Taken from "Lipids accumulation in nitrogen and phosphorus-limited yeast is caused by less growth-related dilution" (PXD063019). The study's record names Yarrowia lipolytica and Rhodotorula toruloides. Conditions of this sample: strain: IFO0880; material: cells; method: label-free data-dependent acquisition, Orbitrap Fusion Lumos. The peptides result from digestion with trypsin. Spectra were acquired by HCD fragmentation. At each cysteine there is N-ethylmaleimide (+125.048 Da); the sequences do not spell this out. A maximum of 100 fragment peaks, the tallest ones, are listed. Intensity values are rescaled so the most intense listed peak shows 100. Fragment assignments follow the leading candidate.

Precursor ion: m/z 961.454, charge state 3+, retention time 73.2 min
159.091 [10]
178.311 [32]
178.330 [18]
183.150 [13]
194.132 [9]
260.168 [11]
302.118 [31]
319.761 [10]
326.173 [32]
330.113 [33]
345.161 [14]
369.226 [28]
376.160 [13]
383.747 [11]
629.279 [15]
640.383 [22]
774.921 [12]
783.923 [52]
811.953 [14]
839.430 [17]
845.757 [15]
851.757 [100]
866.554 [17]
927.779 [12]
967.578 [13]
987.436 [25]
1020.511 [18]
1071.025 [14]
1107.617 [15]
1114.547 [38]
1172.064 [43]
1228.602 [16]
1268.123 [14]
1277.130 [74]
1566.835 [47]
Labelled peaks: 369.23 -> y3, 640.38 -> y6, 866.55 -> y8, 1566.84 -> y14, 783.92 -> y14 2+, 1020.51 -> y19 2+, 1071.03 -> y20 2+, 1114.55 -> y21 2+, 1172.06 -> y22 2+, 1228.60 -> y23 2+, 1277.13 -> y24 2+, 851.76 -> y24 3+, 927.78 -> y25 3+, 330.11 -> b2, 774.92 -> y14-H2O 2+, 839.43 -> y15-H2O 2+, 1268.12 -> y24-H2O 2+, 302.12 -> a2, 326.17 -> internal PLD, 629.28 -> internal PLDSTD
Assignment: TCPLDSTDSAAEPDYSHTLILGTPPR (confidence 90%)
Molecular formula: C124H192N32O45S
Theoretical neutral mass: 2881.3440 Da
Intensity explained: 74%
Bonds covered: 11 of 25
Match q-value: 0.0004
Species: Rhodotorula toruloides
Residues the ladder does not order: D8-E12, P13-T18, L21-T23, P24-R26